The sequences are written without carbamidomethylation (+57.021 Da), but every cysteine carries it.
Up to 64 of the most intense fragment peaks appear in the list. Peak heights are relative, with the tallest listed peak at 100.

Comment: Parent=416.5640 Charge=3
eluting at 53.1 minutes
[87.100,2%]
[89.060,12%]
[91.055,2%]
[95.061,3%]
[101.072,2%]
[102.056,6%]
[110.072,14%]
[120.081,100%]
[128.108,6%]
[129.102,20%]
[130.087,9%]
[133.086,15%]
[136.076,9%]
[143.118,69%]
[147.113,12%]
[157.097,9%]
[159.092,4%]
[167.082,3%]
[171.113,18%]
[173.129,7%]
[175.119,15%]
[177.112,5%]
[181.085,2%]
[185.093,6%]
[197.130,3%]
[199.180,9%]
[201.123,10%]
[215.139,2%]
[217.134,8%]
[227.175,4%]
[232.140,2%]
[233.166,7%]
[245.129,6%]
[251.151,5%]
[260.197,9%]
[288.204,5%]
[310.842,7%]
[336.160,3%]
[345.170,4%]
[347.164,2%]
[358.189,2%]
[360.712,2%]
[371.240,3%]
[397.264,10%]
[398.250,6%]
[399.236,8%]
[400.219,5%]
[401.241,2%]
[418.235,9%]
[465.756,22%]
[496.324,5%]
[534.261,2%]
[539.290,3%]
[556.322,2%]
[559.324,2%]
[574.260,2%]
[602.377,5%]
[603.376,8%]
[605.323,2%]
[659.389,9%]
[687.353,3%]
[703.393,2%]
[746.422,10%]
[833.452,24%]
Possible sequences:
  GIFPSSYVHLK, very strong, 99%
Elemental formula: C60H90N14O15 | Calculated monoisotopic mass: 1246.6710 Da | Observed mass: 1246.670 Da
Peak labels: F immonium at 120.08 | a2 at 143.12 | y7 at 833.45 | y8^2 at 465.76 | y1-H2O at 129.10 | b2 at 171.11 | H immonium at 110.07 | y1 at 147.11 | y6 at 746.42 | int PS-CO at 157.10 | y2 at 260.20 | Y immonium at 136.08 | y1-NH3 at 130.09 | y5 at 659.39 | int FP-CO at 217.13 | y8^3 at 310.84 | int PS at 185.09 | int FP at 245.13 | int HL at 251.15 | y4 at 496.32 | y9^2 at 539.29 | int PS-H2O at 167.08

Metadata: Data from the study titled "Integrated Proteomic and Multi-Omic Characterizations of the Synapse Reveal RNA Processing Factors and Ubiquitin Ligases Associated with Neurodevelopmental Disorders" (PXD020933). Species in the dataset: Homo sapiens and Mus musculus. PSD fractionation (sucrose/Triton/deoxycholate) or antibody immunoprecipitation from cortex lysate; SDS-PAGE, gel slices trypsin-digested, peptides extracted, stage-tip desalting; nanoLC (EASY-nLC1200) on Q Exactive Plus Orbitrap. Sample details: strain: hiPSC-derived induced neurons; material: induced neurons; time: 3 weeks; extract: postsynaptic density fraction. Proteins were digested with trypsin. The data were collected using HCD fragmentation.